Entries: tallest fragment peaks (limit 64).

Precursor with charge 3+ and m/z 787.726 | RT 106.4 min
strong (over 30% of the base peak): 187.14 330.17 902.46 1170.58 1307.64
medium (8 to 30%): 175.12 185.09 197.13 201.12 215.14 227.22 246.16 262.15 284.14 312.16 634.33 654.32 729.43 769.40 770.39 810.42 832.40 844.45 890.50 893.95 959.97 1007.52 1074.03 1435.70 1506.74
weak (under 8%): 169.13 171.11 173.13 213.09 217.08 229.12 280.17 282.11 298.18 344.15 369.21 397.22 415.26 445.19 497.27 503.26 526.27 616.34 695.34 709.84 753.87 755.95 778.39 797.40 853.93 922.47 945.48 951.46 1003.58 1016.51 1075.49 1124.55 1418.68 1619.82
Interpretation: LTDIDPSLAQHYYDILQEAR, 0.90
PTMs: none | Elemental formula: C105H161N27O35 | Calculated mass: 2360.1648 Da | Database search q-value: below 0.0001 | Organism: Danio rerio | Precursor neutral mass: 2360.156 Da | Order not fixed by the main ion series: Q17-E18
What each peak is:
173.13,int SL-28
175.12,y1
185.09,int PS
187.14,a2
197.13,b2-18
201.12,int SL
213.09,int DP
215.14,b2
217.08,int TD
229.12,int DI
246.16,y2
280.17,int PSL-18
298.18,int PSL
312.16,b3-18
330.17,b3
344.15,int DID
369.21,int PSLA
445.19,int TDID
497.27,int PSLAQ
503.26,y4
616.34,y5
634.33,int PSLAQH
654.32,y10^2
709.84,y11-17^2
729.43,y6
753.87,y12^2
810.42,y13^2
844.45,y7
853.93,y14^2
893.95,y15-17^2
902.46,y15^2
951.46,y16-17^2
959.97,y16^2
1007.52,y8
1016.51,y17^2
1074.03,y18^2
1124.55,y19^2
1170.58,y9
1307.64,y10
1418.68,y11-17
1435.70,y11
1506.74,y12
1619.82,y13

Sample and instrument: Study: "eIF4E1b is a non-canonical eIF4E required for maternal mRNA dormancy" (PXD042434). Taxon: Danio rerio. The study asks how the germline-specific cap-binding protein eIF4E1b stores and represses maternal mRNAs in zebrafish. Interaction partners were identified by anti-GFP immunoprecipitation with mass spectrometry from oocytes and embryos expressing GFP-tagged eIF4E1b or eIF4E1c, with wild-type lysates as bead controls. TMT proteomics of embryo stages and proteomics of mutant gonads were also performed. Protease for the digest: trypsin. Frag. method: HCD.